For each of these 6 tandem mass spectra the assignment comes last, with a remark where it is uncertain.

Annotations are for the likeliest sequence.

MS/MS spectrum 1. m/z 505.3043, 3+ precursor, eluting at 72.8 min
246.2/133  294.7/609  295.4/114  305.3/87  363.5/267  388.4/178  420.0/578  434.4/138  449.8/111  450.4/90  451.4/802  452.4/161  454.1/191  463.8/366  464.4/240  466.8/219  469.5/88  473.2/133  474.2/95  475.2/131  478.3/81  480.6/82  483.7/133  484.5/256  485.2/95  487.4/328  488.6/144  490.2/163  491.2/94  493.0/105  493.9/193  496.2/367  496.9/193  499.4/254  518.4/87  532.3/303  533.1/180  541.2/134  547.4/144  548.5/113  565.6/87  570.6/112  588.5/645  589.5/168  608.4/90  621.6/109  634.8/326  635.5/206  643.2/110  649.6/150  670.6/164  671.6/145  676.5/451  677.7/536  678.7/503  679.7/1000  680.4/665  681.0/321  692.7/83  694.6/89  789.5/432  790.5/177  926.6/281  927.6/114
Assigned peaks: 451.4 y1+, 588.5 y2+, 294.7 y2++, 420.0 y4++, 676.5 b3+, 789.5 b4+, 463.8 b5++, 532.3 b6++, 926.6 b5+, 363.5 y3++, 484.5 y5++, 499.4 parent-H2O+++, 790.5 b4+ isotope, 589.5 y2+ isotope, 452.4 y1+ isotope, 547.4 b2+, 434.4 y1-NH3+, 927.6 b5+ isotope
Candidate sequences: {"(tmtpro)-LEELHHK(tmtpro)": "very likely, 90%"}

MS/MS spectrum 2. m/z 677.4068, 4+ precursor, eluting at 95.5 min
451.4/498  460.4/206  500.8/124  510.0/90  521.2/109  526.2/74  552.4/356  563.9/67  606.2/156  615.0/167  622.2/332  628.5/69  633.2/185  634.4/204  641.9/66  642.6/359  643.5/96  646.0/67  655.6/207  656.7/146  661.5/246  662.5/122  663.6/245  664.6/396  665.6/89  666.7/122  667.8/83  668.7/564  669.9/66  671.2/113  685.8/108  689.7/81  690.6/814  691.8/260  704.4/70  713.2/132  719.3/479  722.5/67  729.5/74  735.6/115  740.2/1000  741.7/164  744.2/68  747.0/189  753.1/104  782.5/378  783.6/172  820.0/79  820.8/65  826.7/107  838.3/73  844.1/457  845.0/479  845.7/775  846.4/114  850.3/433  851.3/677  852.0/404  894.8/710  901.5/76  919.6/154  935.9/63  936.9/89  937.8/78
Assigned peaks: 740.2 b8++, 690.6 b7++, 894.8 b11++, 451.4 y1+, 719.3 b14+++, 845.0 b10++, 664.6 y9++, 782.5 y4+, 642.6 b12+++, 552.4 y2+, 460.4 y5++, 634.4 b3+, 633.2 b6++, 783.6 y4+ isotope, 615.0 y8++, 919.6 y5+, 521.2 b2+, 510.0 y6++, 901.5 y5-H2O+
Candidate sequences: {"(tmtpro)-SEIPTK(tmtpro)DVPIVHTETK(tmtpro)": "very likely, 95%"}

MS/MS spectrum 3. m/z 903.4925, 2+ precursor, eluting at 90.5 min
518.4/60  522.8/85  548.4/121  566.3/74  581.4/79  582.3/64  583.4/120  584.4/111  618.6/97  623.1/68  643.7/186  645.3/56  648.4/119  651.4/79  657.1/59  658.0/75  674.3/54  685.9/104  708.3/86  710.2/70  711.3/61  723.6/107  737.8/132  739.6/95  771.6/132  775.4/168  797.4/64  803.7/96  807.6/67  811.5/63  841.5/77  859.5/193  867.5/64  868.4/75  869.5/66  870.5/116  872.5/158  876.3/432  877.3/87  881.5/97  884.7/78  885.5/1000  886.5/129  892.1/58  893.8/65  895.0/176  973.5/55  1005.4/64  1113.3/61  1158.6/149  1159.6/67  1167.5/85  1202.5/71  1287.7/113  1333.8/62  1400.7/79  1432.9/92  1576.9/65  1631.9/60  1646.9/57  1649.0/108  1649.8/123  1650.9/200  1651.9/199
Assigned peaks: 885.5 y8-NH3+, 1158.6 y11+, 648.4 b3+, 1287.7 y12+, 1432.9 b11+, 1400.7 y13+, 1159.6 y11+ isotope, 1333.8 b10+, 1631.9 b13+, 645.3 y6+, 973.5 y9+
Candidate sequences: {"(tmtpro)-TLEGQAQETAVAQR": "likely, 80%", "none of these": "long shot, 20%"}

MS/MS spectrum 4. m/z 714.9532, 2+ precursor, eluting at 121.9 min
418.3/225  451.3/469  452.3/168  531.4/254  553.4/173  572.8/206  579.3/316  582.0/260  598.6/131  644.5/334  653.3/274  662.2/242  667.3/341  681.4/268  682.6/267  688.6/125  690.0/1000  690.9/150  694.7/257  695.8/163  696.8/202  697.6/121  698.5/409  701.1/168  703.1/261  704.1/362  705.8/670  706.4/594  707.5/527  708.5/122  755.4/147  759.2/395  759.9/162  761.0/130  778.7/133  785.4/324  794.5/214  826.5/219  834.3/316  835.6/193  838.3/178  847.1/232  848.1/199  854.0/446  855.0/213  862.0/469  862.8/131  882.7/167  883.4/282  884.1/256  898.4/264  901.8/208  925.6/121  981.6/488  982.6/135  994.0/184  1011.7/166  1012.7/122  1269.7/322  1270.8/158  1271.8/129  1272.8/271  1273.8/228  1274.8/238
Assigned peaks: 705.8 parent-H2O++, 451.3 y1+, 644.5 b3+, 785.4 y4+, 898.4 y5+, 531.4 b2+, 418.3 b1+, 452.3 y1+ isotope, 1011.7 y6+, 1012.7 y6+ isotope
Candidate sequences: {"(tmtpro)-LILGNYK(tmtpro)": "toss-up, 60%", "none of these": "toss-up, 40%"}

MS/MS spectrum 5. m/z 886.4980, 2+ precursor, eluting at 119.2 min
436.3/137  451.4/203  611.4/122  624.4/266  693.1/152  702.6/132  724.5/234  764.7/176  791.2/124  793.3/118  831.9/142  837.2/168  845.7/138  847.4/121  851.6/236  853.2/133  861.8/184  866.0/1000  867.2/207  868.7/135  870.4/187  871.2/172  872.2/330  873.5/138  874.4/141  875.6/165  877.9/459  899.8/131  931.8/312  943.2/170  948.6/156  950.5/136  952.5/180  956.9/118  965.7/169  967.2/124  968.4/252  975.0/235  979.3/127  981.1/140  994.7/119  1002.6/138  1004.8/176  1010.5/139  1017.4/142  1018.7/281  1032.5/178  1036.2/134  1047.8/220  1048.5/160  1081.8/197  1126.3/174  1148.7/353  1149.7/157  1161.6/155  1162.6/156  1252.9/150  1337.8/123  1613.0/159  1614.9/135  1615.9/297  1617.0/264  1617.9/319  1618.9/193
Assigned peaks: 877.9 parent-H2O++, 1148.7 y7+, 624.4 b3+, 724.5 y3+, 451.4 y1+, 952.5 y5+, 1048.5 b7+, 1149.7 y7+ isotope, 1161.6 b8+, 436.3 b1+, 611.4 y2+
Candidate sequences: {"(tmtpro)-MSTPVEVLC(cam)K(tmtpro)": "likely, 75%", "none of these": "long shot, 25%"}

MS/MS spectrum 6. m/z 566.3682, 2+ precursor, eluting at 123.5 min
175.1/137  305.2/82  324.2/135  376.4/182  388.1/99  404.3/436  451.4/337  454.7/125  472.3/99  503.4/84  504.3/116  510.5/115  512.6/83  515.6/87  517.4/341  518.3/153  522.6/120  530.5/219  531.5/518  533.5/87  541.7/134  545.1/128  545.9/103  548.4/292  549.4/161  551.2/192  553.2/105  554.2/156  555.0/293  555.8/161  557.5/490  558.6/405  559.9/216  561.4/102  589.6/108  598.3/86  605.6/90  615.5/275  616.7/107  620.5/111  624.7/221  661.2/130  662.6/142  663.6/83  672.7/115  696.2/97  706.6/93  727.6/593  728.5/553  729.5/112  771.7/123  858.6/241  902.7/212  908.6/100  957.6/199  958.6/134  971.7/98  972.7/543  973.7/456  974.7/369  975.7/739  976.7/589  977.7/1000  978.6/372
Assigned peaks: 727.6 b4+, 728.5 y6+, 557.5 parent-H2O++, 404.3 b1+, 517.4 b2+, 615.5 y5+, 858.6 b5+, 957.6 b6+, 175.1 y1+, 958.6 b6+ isotope, 729.5 y6+ isotope, 616.7 y5+ isotope
Candidate sequences: {"(tmtpro)-VLPIMVR": "very likely, 90%"}

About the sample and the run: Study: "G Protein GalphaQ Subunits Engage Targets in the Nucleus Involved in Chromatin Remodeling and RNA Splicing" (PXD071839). The biological source of the sample is Homo sapiens. The sample: strain: HEK293A; material: cells; extract: streptavidin pulldown of biotinylated proteins; multiplexed conditions: Galphaq(Q209L)-TurboID, Galphaq(wild type)-TurboID, TurboID-CaaX control. Proteins were subjected to digestion with trypsin. Instrument used: Orbitrap Fusion. Fragmentation used: CID. Expect fragment mass errors of up to 0.5 m/z.